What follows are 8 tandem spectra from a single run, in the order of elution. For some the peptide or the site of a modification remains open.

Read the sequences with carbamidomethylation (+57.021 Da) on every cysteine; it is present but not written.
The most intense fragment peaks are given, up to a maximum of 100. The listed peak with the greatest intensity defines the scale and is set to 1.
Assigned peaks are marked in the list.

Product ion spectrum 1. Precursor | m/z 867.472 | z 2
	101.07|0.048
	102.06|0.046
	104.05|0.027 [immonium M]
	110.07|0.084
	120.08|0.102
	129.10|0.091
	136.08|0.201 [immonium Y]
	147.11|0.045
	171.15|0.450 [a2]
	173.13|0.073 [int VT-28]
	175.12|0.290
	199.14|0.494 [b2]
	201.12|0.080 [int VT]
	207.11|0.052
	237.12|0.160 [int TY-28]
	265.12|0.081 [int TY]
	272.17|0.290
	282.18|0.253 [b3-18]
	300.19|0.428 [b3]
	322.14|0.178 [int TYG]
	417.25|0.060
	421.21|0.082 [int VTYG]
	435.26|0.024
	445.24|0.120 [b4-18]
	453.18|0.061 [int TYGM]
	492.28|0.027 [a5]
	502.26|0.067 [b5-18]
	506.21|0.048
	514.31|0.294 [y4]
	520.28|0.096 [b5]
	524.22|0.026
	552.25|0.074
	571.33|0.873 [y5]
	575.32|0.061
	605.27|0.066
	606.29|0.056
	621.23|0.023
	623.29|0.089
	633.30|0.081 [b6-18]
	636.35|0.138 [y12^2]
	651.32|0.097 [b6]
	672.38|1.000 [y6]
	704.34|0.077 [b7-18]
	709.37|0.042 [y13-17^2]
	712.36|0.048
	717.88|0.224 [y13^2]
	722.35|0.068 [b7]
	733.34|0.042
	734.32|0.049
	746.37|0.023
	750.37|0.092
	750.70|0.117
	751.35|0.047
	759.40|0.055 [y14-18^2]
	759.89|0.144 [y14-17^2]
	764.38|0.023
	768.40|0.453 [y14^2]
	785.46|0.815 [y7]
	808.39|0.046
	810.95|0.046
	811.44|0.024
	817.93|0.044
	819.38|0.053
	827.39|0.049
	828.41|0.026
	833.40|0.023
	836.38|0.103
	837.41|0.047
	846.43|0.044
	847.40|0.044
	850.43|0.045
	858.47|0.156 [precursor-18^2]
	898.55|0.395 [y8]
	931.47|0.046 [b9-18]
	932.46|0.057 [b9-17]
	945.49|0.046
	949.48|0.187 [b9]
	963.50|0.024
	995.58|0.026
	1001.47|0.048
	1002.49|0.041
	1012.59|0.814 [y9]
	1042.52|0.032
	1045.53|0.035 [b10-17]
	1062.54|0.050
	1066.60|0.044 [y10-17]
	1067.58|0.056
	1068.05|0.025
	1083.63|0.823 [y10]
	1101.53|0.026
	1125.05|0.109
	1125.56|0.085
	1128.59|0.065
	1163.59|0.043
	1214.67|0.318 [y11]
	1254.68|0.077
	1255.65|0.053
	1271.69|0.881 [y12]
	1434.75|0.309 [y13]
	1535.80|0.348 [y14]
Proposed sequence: VVTYGMANLLTGPKRN (0.99)

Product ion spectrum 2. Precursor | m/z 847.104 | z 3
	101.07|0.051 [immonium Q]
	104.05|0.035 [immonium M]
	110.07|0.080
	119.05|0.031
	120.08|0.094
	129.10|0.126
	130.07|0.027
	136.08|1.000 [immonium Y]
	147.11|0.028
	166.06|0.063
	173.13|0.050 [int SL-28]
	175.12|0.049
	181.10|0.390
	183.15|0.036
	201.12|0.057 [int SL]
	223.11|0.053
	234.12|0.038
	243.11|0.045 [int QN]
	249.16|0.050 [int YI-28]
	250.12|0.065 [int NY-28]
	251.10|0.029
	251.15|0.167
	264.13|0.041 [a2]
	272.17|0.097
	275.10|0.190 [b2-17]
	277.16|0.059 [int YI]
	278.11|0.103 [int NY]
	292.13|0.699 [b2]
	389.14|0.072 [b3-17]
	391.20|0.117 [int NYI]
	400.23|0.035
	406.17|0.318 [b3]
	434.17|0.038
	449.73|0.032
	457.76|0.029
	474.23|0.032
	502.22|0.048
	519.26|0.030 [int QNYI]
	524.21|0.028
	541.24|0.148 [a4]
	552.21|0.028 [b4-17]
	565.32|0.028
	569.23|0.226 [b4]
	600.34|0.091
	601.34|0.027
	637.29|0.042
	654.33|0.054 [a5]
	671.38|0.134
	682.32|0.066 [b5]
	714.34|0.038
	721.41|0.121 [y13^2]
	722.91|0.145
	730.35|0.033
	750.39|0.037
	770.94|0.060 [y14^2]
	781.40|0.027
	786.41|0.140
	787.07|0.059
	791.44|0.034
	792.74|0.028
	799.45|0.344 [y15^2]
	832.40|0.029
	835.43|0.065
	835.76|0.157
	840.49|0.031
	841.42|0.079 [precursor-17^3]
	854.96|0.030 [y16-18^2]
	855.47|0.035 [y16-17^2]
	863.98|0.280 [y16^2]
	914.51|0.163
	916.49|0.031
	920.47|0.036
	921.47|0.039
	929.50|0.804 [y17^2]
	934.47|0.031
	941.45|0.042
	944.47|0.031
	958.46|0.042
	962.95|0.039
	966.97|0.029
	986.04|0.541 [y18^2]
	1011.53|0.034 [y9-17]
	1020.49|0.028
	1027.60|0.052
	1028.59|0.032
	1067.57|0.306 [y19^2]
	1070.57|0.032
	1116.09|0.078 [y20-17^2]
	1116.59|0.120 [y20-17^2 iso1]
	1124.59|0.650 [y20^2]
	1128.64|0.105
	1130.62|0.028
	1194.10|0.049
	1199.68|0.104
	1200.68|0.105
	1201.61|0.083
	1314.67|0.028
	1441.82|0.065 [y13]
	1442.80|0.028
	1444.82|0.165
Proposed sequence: YQNYIMEGVKATIKDASLQPRN (0.90)

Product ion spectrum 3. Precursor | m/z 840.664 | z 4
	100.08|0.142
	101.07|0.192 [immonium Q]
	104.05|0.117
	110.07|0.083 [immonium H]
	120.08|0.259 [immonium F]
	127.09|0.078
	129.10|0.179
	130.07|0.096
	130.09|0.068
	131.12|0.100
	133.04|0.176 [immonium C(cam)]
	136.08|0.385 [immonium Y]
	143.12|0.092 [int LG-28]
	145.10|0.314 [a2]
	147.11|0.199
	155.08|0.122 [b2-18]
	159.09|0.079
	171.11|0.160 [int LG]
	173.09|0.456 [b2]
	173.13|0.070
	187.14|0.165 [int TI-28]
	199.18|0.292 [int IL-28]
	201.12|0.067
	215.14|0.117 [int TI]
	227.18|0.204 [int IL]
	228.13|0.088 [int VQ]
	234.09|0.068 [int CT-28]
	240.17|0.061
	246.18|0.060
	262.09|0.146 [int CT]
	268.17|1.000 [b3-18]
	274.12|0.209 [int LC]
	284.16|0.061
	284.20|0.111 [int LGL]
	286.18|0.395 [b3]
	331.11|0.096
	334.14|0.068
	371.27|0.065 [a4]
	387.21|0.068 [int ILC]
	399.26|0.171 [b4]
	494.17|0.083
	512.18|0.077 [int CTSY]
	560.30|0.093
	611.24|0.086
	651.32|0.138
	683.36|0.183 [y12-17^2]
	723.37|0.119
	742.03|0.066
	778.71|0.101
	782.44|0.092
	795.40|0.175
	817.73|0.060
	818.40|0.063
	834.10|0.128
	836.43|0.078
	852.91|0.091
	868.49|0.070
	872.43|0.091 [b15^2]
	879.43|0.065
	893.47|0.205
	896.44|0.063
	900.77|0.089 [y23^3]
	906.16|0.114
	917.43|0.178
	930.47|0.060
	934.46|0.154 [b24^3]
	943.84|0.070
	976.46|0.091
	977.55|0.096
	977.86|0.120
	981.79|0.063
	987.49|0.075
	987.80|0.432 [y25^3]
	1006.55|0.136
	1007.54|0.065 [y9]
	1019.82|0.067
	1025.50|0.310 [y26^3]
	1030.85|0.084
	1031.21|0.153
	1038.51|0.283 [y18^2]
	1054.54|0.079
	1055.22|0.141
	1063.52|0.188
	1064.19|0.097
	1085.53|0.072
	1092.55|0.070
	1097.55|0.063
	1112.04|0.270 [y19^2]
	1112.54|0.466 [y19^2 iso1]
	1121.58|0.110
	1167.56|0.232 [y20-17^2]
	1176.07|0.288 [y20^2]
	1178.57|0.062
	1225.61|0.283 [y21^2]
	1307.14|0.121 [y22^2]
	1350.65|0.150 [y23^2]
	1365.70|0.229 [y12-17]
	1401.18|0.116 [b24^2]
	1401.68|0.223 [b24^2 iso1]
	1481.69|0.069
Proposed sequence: ATILCTSYVQFKEDSHPFDLGLYN(deam)EAVKI (0.70) / ATILCTSYVQ(deam)FKEDSHPFDLGLYNEAVKI (0.20)
Too few site-determining ions to place the modification firmly.

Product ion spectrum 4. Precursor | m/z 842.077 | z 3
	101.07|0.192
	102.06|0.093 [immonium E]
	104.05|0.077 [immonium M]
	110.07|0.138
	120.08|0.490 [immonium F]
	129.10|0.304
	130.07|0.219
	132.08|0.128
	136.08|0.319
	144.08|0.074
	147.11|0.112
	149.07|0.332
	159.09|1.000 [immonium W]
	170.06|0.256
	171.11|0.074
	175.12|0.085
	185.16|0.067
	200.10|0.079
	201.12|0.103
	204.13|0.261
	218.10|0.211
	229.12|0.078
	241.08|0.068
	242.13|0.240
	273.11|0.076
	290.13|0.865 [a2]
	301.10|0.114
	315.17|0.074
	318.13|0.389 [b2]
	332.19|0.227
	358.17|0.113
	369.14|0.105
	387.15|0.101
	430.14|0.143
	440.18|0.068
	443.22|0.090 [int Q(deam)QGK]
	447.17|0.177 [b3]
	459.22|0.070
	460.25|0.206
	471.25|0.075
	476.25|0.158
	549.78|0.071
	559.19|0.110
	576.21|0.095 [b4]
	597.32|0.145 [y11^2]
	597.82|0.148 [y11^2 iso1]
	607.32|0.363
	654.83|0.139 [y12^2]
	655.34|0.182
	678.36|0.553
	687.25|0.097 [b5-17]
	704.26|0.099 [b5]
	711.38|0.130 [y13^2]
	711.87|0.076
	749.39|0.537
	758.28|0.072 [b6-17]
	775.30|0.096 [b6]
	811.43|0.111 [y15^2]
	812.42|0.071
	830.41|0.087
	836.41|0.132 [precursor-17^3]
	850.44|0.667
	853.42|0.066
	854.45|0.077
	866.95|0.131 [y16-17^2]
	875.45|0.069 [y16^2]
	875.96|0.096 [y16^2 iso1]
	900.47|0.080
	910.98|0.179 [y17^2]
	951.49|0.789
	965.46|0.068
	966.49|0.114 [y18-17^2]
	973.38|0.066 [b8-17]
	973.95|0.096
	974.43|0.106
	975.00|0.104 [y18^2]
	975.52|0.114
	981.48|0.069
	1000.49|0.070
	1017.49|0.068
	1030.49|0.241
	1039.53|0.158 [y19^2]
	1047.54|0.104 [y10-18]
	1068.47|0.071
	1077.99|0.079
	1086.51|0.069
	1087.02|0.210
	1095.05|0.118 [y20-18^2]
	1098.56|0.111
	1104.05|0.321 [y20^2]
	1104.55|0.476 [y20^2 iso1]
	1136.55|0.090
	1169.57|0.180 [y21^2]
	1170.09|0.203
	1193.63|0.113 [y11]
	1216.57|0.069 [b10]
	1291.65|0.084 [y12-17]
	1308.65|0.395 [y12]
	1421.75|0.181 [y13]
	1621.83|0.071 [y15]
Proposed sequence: WMEEQAQSLIDKTTAAFQ(deam)QGKI (0.45) / WMEEQAQSLIDKTTAAFQQ(deam)GKI (0.45)
Too few site-determining ions to place the modification firmly.

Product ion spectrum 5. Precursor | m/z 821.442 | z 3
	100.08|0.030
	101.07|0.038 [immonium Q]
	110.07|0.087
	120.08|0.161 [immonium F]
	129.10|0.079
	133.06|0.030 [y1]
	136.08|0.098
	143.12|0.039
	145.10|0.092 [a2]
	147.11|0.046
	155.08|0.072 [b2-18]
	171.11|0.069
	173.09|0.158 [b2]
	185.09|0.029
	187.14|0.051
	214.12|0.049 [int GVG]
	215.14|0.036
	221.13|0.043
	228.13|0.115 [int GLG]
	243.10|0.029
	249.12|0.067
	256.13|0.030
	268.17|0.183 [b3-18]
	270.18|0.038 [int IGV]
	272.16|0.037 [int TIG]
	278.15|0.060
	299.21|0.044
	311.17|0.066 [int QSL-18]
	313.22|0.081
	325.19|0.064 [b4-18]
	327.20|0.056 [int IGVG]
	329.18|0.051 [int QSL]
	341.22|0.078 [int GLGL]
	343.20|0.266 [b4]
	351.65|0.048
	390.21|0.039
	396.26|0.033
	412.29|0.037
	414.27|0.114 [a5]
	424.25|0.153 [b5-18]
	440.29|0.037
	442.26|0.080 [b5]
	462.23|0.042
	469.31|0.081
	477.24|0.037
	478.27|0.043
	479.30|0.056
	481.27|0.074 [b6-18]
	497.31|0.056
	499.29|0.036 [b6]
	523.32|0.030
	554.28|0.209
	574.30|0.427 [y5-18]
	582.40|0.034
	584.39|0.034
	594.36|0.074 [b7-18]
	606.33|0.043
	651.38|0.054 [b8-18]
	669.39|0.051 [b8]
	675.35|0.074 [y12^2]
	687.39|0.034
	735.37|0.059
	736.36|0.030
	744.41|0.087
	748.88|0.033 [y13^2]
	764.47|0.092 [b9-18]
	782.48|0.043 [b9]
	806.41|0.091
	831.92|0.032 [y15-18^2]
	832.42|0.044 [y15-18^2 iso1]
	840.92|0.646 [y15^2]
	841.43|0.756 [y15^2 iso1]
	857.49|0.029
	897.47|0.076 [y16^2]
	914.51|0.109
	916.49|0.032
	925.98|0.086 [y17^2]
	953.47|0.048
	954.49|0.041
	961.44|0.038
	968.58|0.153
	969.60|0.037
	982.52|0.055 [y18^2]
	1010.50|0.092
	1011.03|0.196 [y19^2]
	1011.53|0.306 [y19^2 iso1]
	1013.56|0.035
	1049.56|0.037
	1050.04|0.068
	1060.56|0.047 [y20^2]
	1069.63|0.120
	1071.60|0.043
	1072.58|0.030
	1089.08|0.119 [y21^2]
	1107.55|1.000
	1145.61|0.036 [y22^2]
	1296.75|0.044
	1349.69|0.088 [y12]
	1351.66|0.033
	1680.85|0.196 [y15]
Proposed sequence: ATIGVGLGLPSFKPGFAEQSLMKN (0.90)

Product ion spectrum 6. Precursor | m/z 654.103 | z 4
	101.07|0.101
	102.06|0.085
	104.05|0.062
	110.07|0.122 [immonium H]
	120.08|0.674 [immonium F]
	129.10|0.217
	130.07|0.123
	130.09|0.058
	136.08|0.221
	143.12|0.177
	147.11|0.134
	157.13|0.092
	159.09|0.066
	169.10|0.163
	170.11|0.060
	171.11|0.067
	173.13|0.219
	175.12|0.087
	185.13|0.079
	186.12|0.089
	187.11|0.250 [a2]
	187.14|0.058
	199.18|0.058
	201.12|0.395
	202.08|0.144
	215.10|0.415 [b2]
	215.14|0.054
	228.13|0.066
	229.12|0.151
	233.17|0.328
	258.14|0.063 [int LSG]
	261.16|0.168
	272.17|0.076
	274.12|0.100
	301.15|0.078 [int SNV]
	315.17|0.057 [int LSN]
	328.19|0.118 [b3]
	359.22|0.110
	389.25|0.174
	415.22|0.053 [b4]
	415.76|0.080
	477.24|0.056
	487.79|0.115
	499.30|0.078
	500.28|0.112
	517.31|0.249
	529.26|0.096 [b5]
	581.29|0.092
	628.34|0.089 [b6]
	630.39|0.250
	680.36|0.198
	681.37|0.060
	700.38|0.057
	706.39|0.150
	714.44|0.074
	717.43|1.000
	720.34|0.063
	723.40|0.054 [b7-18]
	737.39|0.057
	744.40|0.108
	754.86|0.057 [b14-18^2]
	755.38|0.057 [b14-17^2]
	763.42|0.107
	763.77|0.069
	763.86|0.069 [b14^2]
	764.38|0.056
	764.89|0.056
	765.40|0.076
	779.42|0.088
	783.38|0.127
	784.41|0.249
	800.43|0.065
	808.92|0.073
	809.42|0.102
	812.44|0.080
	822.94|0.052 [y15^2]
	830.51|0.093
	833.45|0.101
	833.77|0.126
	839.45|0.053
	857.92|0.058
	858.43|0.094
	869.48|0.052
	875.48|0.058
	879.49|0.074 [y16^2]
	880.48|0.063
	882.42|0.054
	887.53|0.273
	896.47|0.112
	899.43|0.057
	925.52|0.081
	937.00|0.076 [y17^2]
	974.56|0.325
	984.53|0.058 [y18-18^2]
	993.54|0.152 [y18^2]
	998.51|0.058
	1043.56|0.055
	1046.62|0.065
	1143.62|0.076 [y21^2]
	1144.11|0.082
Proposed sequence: VDLSNVLDLHAFDSLSGISLQ(deam)KKL (0.90)

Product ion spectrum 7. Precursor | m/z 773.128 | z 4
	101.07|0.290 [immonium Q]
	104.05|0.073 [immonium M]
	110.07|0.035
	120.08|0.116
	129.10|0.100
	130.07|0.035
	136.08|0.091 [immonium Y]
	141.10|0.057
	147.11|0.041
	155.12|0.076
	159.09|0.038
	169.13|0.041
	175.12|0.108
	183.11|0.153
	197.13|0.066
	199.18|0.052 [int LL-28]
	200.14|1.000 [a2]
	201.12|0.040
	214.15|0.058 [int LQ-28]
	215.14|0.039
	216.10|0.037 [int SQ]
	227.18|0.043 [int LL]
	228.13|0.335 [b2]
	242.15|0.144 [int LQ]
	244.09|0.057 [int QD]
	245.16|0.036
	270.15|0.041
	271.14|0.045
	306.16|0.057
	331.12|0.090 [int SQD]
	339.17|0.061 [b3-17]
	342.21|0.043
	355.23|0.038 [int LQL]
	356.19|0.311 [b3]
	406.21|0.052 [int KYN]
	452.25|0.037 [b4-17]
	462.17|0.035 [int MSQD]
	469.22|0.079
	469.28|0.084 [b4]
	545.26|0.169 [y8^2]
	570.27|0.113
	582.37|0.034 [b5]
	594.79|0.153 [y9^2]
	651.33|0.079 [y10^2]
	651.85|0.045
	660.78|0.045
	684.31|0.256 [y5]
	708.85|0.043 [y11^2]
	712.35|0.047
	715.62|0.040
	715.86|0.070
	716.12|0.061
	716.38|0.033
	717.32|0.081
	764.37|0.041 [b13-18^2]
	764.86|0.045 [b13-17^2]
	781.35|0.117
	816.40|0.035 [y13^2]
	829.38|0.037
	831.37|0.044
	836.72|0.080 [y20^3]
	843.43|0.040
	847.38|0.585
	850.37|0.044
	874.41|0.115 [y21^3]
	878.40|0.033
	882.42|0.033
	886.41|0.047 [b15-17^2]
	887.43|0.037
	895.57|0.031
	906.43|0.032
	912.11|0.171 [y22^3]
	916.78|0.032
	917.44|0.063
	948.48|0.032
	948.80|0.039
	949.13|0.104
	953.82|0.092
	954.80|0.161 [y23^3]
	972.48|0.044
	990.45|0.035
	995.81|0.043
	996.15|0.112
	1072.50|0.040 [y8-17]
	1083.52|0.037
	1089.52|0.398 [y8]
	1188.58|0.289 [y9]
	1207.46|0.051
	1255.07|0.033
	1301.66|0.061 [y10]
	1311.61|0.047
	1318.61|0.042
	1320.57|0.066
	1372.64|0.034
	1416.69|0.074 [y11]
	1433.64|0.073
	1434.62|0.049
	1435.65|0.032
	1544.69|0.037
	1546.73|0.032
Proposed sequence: NLQLLMDRVDEMSQDIVKYNTYMRN (0.90)

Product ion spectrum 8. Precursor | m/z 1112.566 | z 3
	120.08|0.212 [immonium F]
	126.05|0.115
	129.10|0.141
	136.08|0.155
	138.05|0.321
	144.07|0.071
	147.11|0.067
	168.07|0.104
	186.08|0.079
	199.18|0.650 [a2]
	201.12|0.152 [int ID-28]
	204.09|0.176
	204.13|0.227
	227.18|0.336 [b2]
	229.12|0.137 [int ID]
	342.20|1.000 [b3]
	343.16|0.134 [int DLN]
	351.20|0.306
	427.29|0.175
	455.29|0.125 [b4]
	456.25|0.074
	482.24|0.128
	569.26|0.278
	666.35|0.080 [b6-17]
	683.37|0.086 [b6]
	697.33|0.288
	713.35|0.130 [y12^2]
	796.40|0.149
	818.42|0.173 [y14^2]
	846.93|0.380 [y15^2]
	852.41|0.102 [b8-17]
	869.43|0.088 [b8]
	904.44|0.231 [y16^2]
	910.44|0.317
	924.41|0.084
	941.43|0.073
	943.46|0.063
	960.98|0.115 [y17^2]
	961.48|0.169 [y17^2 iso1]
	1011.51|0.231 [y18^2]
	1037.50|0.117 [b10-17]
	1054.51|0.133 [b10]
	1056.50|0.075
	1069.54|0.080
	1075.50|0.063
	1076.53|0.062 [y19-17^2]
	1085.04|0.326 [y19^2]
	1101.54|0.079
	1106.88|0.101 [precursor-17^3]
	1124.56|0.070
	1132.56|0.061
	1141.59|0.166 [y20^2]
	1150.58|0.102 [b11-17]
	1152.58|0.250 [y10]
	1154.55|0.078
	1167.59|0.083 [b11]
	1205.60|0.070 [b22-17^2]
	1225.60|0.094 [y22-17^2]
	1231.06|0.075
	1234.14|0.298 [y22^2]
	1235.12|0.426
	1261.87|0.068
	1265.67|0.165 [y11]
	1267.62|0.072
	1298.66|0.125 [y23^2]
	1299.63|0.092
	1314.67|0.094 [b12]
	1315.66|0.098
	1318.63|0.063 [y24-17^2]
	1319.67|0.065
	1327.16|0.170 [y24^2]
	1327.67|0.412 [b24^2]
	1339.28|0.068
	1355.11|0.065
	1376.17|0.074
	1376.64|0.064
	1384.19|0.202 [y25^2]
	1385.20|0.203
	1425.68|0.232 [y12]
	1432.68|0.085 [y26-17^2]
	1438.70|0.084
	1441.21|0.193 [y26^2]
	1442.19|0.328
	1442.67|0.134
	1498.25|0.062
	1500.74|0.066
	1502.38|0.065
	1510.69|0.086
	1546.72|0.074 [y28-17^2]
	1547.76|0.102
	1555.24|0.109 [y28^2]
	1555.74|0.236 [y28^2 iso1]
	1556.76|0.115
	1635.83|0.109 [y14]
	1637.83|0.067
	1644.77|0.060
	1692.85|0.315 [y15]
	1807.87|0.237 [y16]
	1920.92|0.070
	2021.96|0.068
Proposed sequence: LIDLNNGEGQIFTIDGPLCLKN(deam)VQSMFGKL (0.55) / LIDLNNGEGQIFTIDGPLCLKNVQ(deam)SMFGKL (0.35)
Too few site-determining ions to place the modification firmly.

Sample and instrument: The sample was prepared from Homo sapiens. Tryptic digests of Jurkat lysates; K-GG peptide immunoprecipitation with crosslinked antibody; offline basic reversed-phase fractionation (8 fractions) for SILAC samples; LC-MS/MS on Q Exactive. Sample details: extract: K-GG peptide immunoprecipitation; dose: 15 mg protein input. Which fragmentation method? HCD.